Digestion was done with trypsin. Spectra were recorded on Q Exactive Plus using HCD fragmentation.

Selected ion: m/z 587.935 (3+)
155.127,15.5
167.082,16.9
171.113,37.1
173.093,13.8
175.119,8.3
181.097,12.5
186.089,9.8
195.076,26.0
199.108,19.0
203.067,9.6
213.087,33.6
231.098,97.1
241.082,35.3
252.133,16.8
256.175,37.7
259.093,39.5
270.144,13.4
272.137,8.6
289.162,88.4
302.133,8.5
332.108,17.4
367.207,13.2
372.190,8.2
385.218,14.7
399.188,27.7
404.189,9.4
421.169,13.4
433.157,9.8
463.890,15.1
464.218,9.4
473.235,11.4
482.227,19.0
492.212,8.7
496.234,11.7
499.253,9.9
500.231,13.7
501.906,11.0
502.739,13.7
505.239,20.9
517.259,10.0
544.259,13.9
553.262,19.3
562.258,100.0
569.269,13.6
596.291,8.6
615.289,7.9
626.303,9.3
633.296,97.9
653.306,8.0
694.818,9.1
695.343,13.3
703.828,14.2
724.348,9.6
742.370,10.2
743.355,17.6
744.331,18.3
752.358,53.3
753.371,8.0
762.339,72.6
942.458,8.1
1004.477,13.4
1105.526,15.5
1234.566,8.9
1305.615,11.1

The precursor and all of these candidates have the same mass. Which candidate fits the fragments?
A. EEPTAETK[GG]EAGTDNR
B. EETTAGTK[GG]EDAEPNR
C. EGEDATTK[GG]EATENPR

Best fit: A
Matched ions (b and y): 17 for A, 4 for B and 1 for C.

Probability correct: 0.99
What each peak is: 175.119 y1, 289.162 y2, 404.189 y3, 505.239 y4, 562.258 y5, 633.296 y6, 762.339 y7, 1004.477 y8, 502.739 y8++, 1105.526 y9, 553.262 y9++, 1234.566 y10, 1305.615 y11, 653.306 y11++, 703.828 y12++, 752.358 y13++, 501.906 y13+++, 259.093 b2, 272.137 y2-NH3, 615.289 y6-H2O, 744.331 y7-H2O, 544.259 y9-H2O++, 694.818 y12-H2O++, 743.355 y13-H2O++, 241.082 b2-H2O, 231.098 a2, 171.113 int(PT-CO), 173.093 int(TA), 181.097 int(PT-H2O), 199.108 int(PT), 252.133 int(PTA-H2O), 270.144 int(PTA), 302.133 int(TAE), 372.190 int(K[GG]E), 399.188 int(EPTA), 473.235 int(ETK[GG]), 742.370 int(PTAETK[GG])